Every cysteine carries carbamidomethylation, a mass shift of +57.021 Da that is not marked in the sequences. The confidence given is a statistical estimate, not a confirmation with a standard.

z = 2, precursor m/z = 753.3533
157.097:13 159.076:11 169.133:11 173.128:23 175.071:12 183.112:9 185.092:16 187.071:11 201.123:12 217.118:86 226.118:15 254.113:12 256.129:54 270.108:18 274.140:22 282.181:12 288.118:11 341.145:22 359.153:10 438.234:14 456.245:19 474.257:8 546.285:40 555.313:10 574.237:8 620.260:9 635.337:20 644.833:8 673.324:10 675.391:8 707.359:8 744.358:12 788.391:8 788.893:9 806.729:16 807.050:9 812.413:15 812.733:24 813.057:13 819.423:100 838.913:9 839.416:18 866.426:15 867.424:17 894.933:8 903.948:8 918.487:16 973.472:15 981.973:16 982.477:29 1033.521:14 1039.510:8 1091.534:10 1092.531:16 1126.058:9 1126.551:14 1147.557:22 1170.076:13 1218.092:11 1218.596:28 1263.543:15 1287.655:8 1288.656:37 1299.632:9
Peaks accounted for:
| m/z | ion |
|---|---|
| 635.337 | y5 |
| 819.423 | y7 +PS |
| 918.487 | y8 +V |
| 1033.521 | y9 +D |
| 1147.557 | y10 +N |
| 1218.596 | y11 +A |
| 187.071 | b2 +DA |
| 288.118 | b3 +T |
| 359.153 | b4 +A |
| 270.108 | b3-H2O |
| 341.145 | b4-H2O |
| 159.076 | a2 |
| 744.358 | prec-H2O^2+ |
Proposed peptides:
#1 DATANDVPSPYEVK - almost certain, 99%
Calculated mass: 1504.7046 Da
Mass error: -8.3 ppm
Explained intensity: 27%
Neutral mass: 1504.692 Da
Specificity: one end was not made by the enzyme

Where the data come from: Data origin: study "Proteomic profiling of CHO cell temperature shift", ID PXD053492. The sample derives from Cricetulus griseus. Experimental condition: strain: CHO-K1 (monoclonal antibody producing); material: cells; medium: SFM-II; treatment: 37 °C (no shift). Proteins were proteolysed with trypsin. Data were collected with HCD fragmentation on Orbitrap Eclipse.